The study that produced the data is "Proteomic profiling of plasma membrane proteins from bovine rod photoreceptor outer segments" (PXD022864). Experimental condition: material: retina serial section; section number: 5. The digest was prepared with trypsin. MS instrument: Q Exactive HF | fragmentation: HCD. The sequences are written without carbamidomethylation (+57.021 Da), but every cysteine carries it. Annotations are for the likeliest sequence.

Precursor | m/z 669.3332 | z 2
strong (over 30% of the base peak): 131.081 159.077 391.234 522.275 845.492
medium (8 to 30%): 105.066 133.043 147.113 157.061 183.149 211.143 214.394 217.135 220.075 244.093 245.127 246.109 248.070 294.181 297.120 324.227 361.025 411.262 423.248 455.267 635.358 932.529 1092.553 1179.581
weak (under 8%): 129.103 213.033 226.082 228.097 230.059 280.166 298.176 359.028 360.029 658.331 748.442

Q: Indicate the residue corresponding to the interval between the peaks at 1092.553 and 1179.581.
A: Gap of 87.028 observed, consistent with residue mass 87.032 for serine (S).

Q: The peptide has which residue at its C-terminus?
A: K, lysine.

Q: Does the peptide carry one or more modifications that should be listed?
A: No.

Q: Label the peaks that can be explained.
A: y(1)-18 129.103, a(2) 131.081, C(cam) immonium 133.043, y(1) 147.113, b(2) 159.077, PI-28 internal 183.149, PI internal 211.143, PF-28 internal 217.135, SC-28 internal 220.075, b(3)-18 228.097, SC-18 internal 230.059, PF internal 245.127, b(3) 246.109, SC internal 248.070, SPI-18 internal 280.166, y(2) 294.181, SPI internal 298.176, PII internal 324.227, y(3) 391.234, SPII internal 411.262, y(7)^2 423.248, PIIM internal 455.267, y(4) 522.275, y(5) 635.358, y(6) 748.442, y(7) 845.492, y(8) 932.529, y(9) 1092.553, y(10) 1179.581

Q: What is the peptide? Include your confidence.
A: SASCSPIIMPFK
ID confidence: 0.99

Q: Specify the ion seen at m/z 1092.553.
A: The ion y(9) gives the peak at m/z 1092.553; it corresponds to the last 9 residues (CSPIIMPFK), charge 1+.

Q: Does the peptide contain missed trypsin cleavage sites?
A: Missed cleavages: none.

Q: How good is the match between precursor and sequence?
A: Calculation gives m/z 669.3332, hence an error of -0.1 ppm.